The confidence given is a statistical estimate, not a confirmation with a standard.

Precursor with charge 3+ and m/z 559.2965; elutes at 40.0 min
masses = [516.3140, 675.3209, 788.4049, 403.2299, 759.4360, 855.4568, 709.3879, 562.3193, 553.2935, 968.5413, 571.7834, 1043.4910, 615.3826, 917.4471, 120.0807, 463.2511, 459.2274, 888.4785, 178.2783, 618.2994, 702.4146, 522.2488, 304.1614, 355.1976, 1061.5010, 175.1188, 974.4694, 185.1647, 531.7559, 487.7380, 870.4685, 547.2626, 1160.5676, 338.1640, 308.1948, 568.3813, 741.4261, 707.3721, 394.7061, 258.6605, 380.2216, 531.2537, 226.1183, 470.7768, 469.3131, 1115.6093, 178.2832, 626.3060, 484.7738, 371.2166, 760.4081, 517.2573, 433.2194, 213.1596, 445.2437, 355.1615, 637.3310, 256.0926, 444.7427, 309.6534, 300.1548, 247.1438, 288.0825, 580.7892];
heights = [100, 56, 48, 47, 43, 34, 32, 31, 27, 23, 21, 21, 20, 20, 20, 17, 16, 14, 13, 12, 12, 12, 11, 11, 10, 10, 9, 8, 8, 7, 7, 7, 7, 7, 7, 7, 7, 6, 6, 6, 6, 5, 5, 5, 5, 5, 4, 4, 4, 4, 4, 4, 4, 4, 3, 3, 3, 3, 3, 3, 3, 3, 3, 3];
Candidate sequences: {"(pyro)-QIAHNAGLEGSVIVER": 0.99}
Molecular formula: C72H118N22O24 | Backbone bonds with an ion: 12 of 15 | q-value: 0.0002 | Observed mass: 1674.868 Da | Order taken from the database: Q1-H4
Fragment annotation: 175.1188 [y1], 185.1647 [int(VI-28)], 213.1596 [int(VI)], 258.6605 [y4^2], 300.1548 [int(GLE)], 304.1614 [y2], 308.1948 [y5^2], 309.6534 [b6^2], 338.1640 [b7^2], 371.2166 [y7-18^2], 380.2216 [y7^2], 394.7061 [b8^2], 403.2299 [y3], 433.2194 [b4], 444.7427 [y8^2], 445.2437 [y8^2 13C], 459.2274 [b9^2], 487.7380 [b10^2], 516.3140 [y4], 522.2488 [b11-18^2], 531.2537 [b11^2], 547.2626 [b5], 553.2935 [precursor-18^3], 571.7834 [b12-18^2], 580.7892 [b12^2], 615.3826 [y5], 618.2994 [b6], 637.3310 [b13^2], 675.3209 [b7], 702.4146 [y6], 741.4261 [y7-18], 759.4360 [y7], 760.4081 [a8], 788.4049 [b8], 870.4685 [y8-18], 888.4785 [y8], 917.4471 [b9], 974.4694 [b10], 1043.4910 [b11-18], 1061.5010 [b11], 1160.5676 [b12]

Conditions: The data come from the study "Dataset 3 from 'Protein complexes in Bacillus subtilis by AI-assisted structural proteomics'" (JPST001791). Sample origin: Bacillus subtilis subsp. subtilis str. 168. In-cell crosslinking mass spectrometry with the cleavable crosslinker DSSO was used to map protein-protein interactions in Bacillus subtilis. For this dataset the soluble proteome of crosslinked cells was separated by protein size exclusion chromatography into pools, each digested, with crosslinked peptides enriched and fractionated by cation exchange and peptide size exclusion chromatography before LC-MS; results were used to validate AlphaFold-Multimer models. Sample details: strain: 168; material: cells, soluble proteome; treatment: in-cell crosslinking with DSSO; extract: crosslinked peptides enriched by cation exchange and size exclusion chromatography. The proteins underwent trypsin digestion. Acquisition was done on Orbitrap Fusion Lumos.